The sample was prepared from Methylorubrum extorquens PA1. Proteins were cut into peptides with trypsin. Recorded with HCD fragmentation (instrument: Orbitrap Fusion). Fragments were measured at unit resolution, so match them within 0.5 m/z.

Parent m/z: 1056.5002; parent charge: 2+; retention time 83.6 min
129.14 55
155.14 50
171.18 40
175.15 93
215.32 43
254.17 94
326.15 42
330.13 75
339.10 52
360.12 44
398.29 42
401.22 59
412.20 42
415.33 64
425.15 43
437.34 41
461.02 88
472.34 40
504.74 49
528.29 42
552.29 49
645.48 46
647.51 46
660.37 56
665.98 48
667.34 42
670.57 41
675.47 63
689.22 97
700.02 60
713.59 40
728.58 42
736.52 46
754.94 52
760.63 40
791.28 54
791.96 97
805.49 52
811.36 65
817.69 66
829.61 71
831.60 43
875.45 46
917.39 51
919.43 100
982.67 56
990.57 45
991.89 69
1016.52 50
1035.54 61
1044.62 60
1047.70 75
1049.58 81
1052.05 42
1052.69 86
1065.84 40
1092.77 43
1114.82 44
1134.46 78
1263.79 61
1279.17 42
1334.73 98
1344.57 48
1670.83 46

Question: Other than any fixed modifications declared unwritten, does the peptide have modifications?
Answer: No, there is none to report.

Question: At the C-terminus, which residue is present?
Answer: Arginine, R.

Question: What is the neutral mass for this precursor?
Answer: The expression (m/z − 1.00728) × 2 evaluates to 2110.986 Da.

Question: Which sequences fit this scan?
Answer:
#1 TLDITYAAESGAGAMEGALDR - 99%

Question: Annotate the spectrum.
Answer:
m/z 175.15: y1
m/z 215.32: b2
m/z 330.13: b3
m/z 660.37: y6
m/z 791.28: y7
m/z 919.43: y9
m/z 990.57: y10
m/z 1134.46: y12
m/z 1263.79: y13
m/z 1334.73: y14

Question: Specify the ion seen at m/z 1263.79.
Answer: The annotation at m/z 1263.79 is y13, which stands for the last 13 residues (ESGAGAMEGALDR), charge 1+.

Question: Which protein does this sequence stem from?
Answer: Glutamate synthase [NADPH] large chain (gltB, A0AAX3WCW4), residues 624 to 644; the same sequence is also encoded elsewhere (other genes: 2).